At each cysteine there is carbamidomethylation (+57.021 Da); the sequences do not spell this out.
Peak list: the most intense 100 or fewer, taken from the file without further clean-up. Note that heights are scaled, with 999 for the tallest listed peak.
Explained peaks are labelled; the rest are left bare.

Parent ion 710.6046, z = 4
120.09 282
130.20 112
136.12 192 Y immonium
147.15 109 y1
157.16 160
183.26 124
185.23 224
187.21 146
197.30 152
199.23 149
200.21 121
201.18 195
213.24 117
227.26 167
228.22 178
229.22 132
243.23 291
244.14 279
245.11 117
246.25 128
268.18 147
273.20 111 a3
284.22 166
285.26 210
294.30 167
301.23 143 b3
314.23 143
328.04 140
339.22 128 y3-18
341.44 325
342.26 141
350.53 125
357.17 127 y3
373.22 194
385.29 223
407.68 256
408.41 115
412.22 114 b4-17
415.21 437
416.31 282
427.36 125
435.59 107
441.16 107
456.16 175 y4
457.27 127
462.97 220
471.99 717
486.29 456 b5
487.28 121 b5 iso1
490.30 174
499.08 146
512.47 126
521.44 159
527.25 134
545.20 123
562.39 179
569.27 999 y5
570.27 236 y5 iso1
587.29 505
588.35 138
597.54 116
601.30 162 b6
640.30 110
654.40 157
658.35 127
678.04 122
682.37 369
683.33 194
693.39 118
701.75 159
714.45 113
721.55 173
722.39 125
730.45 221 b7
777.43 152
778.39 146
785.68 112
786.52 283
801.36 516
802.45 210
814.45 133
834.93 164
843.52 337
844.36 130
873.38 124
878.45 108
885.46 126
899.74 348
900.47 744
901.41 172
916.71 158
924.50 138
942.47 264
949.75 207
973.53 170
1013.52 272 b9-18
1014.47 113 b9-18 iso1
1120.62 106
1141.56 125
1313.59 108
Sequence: RSGQGDEDWDSIYTYVQRNIVPLK (prob. 0.98)
PTMs: none | Chemical formula: C125H191N35O41 | Calculated monoisotopic mass: 2838.3937 Da | Mass error: -1.5 ppm | Matched intensity: 19% | Bond coverage: 8 of 23 | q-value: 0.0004 | Measured neutral mass: 2838.389 Da

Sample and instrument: Protease for the digest: trypsin. Instrument used: Orbitrap Fusion Lumos. Low-resolution MS/MS; allow 0.5 m/z on fragment masses.